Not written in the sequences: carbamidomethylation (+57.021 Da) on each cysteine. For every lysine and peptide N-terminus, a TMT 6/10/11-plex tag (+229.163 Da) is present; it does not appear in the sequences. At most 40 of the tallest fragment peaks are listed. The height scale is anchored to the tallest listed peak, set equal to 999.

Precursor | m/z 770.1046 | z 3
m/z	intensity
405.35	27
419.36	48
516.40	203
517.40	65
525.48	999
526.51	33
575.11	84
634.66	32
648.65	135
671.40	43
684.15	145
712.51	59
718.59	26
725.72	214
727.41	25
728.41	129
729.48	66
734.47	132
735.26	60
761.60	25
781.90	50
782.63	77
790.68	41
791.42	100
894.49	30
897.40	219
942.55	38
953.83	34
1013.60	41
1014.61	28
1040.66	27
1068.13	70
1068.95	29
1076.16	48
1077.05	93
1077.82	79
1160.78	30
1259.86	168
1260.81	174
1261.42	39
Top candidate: SYKPDVFATIPDILDR (firm)
Modifications: only the fixed ones; Chemical formula: C101[13C]8H172N22[15N]2O30; Calculated mass: 2307.2880 Da; Precursor error: +1.7 ppm; Explained intensity: 73%; Bonds covered: 9 of 15; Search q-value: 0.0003; From protein: Ubiquitin conjugation factor E4 A (PAPYR_2790, A0ABQ8UP37); Position in protein: 25-40; Species: Paratrimastix pyriformis; Residues the ladder does not order: S1-K3, P4-D5, P11-D12, L14-R16
Marked peaks:
  525.48 b5++
  897.40 b12++
  725.72 b9-H2O++
  516.40 y4
  1259.86 y11
  684.15 b8++
  648.65 b7++
  734.47 b9++
  728.41 y6
  791.42 b10++
  575.11 b6++
  729.48 y6 13C
  517.40 y4 13C
  419.36 b3++
  1013.60 y9
  942.55 y8
  953.83 b13++
  1160.78 y10
  1014.61 y9 13C

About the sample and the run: The sample was taken from Paratrimastix pyriformis. Sample conditions: material: cells; tmt channels: differential centrifugation subcellular fractions (LOPIT). The protein sample was treated with trypsin for digestion. Fragmentation: CID; instrument: Orbitrap Fusion. Fragment m/z values are accurate only to about 0.5.